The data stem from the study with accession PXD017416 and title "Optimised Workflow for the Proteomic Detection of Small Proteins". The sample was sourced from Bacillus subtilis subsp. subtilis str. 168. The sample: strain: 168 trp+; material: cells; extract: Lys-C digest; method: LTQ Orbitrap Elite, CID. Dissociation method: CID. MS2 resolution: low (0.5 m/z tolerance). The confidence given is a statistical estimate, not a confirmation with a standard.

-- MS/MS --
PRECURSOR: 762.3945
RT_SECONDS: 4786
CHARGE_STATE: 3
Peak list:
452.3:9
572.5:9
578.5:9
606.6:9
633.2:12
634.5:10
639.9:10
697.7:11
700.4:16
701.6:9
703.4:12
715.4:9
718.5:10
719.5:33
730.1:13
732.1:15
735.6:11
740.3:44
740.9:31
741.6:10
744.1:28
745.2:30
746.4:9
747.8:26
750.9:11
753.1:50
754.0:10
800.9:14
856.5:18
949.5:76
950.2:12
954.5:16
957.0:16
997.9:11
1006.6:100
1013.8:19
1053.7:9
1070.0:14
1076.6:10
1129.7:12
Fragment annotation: 572.5 (y5); 700.4 (y6); 856.5 (y8); 1129.7 (y11); 750.9 (y14 2+); 800.9 (y15 2+); 949.5 (y18 2+); 1006.6 (y19 2+); 715.4 (b13 2+); 744.1 (b14 2+); 957.0 (b18 2+); 1013.8 (b19 2+); 1070.0 (b20 2+); 701.6 (y6 M+1)
Possible identities:
#1 [Carbamidomethyl]-SENPSITRDVSGEGVQQALLK (60%)
#2 SE[Carbamidomethyl]NPSITRDVSGEGVQQALLK (5%)
#3 other (35%)
Positional isomers that this scan does not fully resolve.
Observed mass: 2284.162 Da